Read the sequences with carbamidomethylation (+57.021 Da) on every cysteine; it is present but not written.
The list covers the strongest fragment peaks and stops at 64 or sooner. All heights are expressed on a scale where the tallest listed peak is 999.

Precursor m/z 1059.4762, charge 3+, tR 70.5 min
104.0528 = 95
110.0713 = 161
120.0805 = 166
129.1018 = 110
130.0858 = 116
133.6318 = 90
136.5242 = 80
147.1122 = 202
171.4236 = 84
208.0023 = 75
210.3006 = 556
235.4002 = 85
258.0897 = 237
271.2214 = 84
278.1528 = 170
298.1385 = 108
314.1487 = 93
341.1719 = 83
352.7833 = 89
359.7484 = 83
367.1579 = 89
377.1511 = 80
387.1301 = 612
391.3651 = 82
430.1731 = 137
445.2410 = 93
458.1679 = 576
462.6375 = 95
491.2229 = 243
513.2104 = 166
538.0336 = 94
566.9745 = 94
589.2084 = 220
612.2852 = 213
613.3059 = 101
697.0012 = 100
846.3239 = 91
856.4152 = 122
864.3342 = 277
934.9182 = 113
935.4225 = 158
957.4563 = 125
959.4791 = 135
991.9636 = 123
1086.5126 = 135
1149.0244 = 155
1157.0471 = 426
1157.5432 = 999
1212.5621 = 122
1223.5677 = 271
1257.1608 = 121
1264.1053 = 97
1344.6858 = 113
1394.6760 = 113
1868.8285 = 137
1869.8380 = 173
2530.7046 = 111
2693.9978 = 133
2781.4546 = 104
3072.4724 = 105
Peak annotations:
147.1122 → y1 +K
278.1528 → y2 +M
856.4152 → y7
957.4563 → y8 +T
1086.5126 → y9 +E
1223.5677 → y10 +H
612.2852 → y10²⁺
1868.8285 → y17
934.9182 → y17²⁺
1157.0471 → y21²⁺
258.0897 → b2 +CP
387.1301 → b3 +E
458.1679 → b4 +A
589.2084 → b5 +M
864.3342 → b7 +FQ
129.1018 → y1-H2O
130.0858 → y1-NH3
1212.5621 → y22-NH3²⁺
846.3239 → b7-H2O
430.1731 → a4
298.1385 → int PEA
445.2410 → int PSFL
104.0528 → immonium M
110.0713 → immonium H
120.0805 → immonium F
935.4225 → y17²⁺ M+1
1157.5432 → y21²⁺ M+1
1869.8380 → y17 M+1
Proposed peptide: CPEAMFQPSFLGMESAGIHETTYNSIMK
How sure: strong
Other candidates: none
Monoisotopic mass: 3175.4123 Da
Precursor mass error: -1.7 ppm
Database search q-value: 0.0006
Measured neutral mass: 3175.407 Da

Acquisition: The sample material stems from Actinia fragacea. Protease used: trypsin. The mass spectrometer used for acquisition was Q Exactive HF.